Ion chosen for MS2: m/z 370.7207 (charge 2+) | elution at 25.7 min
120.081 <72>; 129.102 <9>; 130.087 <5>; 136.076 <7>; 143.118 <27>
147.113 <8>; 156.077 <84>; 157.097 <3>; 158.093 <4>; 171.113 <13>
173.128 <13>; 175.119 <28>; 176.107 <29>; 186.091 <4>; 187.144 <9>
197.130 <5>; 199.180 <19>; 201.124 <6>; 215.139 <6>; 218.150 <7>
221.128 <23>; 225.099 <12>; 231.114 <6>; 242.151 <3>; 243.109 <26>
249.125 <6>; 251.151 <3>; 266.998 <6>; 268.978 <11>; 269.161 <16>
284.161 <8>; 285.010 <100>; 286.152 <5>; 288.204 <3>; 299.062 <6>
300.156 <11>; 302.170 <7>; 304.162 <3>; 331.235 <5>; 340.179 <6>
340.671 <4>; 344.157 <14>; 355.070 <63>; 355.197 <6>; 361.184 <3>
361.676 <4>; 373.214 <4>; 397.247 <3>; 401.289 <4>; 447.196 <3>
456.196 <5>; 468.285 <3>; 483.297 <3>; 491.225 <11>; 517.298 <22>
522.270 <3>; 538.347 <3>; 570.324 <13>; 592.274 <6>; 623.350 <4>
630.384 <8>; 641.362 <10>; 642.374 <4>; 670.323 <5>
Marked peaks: 156.077 is y1 +H, 269.161 is y2 +L, 483.297 is y4 +LT, 242.151 is y4++, 570.324 is y5 +S, 641.362 is y6 +A, 171.113 is b2 +VA, 251.151 is y2-H2O, 623.350 is y6-H2O, 143.118 is a2, 284.161 is int. SLT-H2O, 302.170 is int. SLT
Sequences that fit:
* VASLTLH (0.98)
Mods: none; Chemical formula: C33H57N9O10; Mass error: +5.4 ppm; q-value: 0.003; From protein: Ankycorbin (RAI14, Q9P0K7); Position in protein: 356-362; Measured neutral mass: 739.427 Da; Specificity: one end was not made by the enzyme; Residues the ladder does not order: L4-T5

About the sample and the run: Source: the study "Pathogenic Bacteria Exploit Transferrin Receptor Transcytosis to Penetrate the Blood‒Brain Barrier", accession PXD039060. Sample from Homo sapiens. Sample details: strain: HBMEC (human brain microvascular endothelial cells). Digestion enzyme: trypsin. Acquired on Q Exactive HF with HCD.